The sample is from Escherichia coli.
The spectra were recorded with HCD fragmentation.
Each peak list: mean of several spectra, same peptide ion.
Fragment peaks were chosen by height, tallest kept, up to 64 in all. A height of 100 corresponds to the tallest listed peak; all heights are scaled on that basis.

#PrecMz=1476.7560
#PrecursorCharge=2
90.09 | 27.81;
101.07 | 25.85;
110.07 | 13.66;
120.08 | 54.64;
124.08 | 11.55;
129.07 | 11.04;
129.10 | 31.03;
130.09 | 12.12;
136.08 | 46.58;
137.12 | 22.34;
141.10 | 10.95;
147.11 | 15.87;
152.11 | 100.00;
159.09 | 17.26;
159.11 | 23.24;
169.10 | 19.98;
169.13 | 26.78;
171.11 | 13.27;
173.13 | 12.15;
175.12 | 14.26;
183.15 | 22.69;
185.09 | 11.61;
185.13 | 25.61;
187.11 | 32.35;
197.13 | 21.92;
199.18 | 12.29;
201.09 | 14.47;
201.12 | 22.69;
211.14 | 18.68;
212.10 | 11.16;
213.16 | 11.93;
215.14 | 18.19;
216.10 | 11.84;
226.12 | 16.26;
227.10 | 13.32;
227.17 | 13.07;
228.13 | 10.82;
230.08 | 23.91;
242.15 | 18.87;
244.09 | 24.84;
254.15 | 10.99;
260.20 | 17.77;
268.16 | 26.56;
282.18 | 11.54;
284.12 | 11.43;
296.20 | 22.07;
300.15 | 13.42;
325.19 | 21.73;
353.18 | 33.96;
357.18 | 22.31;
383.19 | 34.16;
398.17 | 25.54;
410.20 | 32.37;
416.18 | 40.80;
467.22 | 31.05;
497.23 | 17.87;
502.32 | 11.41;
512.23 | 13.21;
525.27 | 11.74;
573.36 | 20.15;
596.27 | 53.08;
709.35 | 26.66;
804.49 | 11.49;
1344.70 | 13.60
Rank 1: SVNDVK[Crotonyl]ADEQILDIGDASAQELAEILK, 90%
PTMs: crotonylation on K6 | Formula: C127H210N32O48 | Calculated mass: 2951.4975 Da | Matched intensity: 23% | Bond coverage: 7 of 26 | From protein: Phosphoglycerate kinase (pgk, P0A799) | Protein positions: 273-299 | Taxon: Escherichia coli | Order not shown by the fragments: S1-V2, N3-D4, V5-I14, G15-L22, E24-I25
Peak identities: 416.18 b(4)+; 187.11 b(2)+; 129.10 y(1)-H2O+; 101.07 Imm-Q; 398.17 b(4)-H2O+; 159.11 a(2)+; 573.36 y(5)+; 169.10 b(2)-H2O+; 497.23 b(5)-H2O+; 260.20 y(2)+; 147.11 y(1)+; 1344.70 y(13)+; 130.09 y(1)-NH3+; 284.12 b(3)-NH3+; 502.32 y(4)+